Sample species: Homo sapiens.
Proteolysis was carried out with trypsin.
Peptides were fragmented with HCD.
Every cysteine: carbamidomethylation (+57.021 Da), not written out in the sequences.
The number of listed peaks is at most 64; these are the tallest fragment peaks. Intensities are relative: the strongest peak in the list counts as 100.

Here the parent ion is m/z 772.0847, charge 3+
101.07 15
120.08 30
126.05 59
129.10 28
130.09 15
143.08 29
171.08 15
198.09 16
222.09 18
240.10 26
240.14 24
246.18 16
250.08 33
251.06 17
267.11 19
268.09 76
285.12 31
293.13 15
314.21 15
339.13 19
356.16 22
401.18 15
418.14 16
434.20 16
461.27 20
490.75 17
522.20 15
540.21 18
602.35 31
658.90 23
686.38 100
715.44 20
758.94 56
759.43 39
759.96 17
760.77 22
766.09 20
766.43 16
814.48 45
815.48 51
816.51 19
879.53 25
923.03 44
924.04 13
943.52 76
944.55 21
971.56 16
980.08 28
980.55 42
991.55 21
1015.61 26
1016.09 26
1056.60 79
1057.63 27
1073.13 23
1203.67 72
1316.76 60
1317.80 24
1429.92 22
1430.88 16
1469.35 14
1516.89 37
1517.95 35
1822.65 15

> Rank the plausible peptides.
1. [Acetyl]-QNANSQLSILFIEKPQGGTVK (secure, 99%)

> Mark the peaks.
101.07 Imm-Q, 120.08 Imm-F, 129.10 y1-H2O, 130.09 y1-NH3, 143.08 a1, 171.08 b1, 246.18 y2, 267.11 b2-H2O, 268.09 b2-NH3, 285.12 b2, 314.21 internal LSI, 339.13 b3-NH3, 356.16 b3, 461.27 y5, 540.21 b5-NH3, 602.35 y11++, 658.90 y12++, 686.38 y7, 758.94 y14++, 766.09 parent-H2O+++, 814.48 y8, 815.48 y15++, 923.03 y17++, 943.52 y9, 1056.60 y10, 1203.67 y11, 1316.76 y12, 1516.89 y14

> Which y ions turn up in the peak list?
y2, y5, y7, y8, y9, y10, y11, y12, y14, y15 and y17.

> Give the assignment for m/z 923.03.
m/z 923.03 is y17++: the last 17 residues (SQLSILFIEKPQGGTVK), charge 2+.

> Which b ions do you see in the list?
b1, b2 and b3.